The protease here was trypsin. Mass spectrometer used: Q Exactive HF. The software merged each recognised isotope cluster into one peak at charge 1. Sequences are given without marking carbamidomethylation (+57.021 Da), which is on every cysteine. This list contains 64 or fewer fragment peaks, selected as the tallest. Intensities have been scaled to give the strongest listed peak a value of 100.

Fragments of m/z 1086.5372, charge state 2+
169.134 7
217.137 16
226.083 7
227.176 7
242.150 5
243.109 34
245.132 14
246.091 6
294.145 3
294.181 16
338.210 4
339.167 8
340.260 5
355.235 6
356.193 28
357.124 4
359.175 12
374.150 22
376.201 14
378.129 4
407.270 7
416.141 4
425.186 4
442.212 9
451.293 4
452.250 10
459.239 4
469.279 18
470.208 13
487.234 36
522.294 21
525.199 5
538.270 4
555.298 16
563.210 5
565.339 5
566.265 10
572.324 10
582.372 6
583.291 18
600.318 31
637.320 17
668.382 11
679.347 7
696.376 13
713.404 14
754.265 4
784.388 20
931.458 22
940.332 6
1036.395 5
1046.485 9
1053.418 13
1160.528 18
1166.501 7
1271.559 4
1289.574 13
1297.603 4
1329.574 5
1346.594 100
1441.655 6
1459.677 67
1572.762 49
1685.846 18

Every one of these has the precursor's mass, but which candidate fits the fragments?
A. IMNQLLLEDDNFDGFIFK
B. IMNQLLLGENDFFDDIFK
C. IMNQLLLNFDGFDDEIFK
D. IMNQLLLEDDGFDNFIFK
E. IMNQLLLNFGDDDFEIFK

B: IMNQLLLGENDFFDDIFK. Ion types: b and y; matched: 11 for A, 18 for B, 11 for C, 12 for D and 11 for E.

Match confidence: 0.99
Interpreted peaks:
294.181: y2
407.270: y3
522.294: y4
637.320: y5
784.388: y6
931.458: y7
1046.485: y8
1160.528: y9
1289.574: y10
1346.594: y11
1459.677: y12
1572.762: y13
1685.846: y14
245.132: b2
359.175: b3
487.234: b4
600.318: b5
713.404: b6
1271.559: y10-H2O
1329.574: y11-NH3
1441.655: y12-H2O
470.208: b4-NH3
583.291: b5-NH3
696.376: b6-NH3
217.137: a2
459.239: a4
572.324: a5
227.176: internal LL
242.150: internal QL
243.109: internal NQ
246.091: internal MN
340.260: internal LLL
355.235: internal QLL
356.193: internal NQL
374.150: internal MNQ
378.129: internal FDD
416.141: internal GEND
469.279: internal NQLL
525.199: internal DFFD